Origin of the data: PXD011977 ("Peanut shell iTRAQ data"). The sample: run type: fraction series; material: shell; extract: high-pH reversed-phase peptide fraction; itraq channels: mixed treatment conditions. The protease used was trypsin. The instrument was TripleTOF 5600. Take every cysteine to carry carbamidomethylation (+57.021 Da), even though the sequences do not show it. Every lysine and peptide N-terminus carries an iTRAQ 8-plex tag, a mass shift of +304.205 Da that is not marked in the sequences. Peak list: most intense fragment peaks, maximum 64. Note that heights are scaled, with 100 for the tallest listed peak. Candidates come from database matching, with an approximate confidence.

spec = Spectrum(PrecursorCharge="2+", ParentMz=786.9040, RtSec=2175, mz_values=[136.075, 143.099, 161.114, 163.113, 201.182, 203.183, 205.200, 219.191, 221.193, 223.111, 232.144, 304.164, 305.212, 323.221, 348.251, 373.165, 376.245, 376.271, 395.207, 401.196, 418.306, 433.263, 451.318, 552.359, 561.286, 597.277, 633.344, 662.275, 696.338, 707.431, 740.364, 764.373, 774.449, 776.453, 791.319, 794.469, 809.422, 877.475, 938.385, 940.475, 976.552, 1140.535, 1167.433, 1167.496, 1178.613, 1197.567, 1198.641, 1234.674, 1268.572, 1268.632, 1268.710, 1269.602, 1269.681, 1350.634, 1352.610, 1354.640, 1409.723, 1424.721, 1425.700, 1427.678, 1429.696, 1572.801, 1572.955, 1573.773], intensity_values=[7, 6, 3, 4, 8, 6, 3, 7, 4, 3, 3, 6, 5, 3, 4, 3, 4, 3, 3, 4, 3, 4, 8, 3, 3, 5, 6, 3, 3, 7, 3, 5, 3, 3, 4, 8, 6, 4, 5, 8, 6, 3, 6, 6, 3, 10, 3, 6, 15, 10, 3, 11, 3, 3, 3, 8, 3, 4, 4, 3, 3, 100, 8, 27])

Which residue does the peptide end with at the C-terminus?
R (arginine).

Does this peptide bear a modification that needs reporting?
No, there is none to report.

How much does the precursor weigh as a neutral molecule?
The neutral mass is 1571.793 Da, from (m/z − 1.00728) × 2.

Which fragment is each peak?
prec 1572.801, y11 1197.567, y8 940.475, Imm-Y 136.075, b7 976.552, y7 809.422, b4 633.344, cleaved tag 305.212, b5 764.373, y5 597.277, b1 376.245, b6 877.475, a1 348.251, b2 433.263, b9 1178.613, y6 696.338, y3 395.207, y10 1140.535, y2 232.144

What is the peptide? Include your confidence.
AGAEMLVMAYGR, probability 99%

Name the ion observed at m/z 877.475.
Ion: b6. m/z: 877.475. Corresponds to the first 6 residues (AGAEML), charge 1+.

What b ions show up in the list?
b1, b2, b4, b5, b6, b7 and b9.

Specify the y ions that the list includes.
y2, y3, y5, y6, y7, y8, y10 and y11.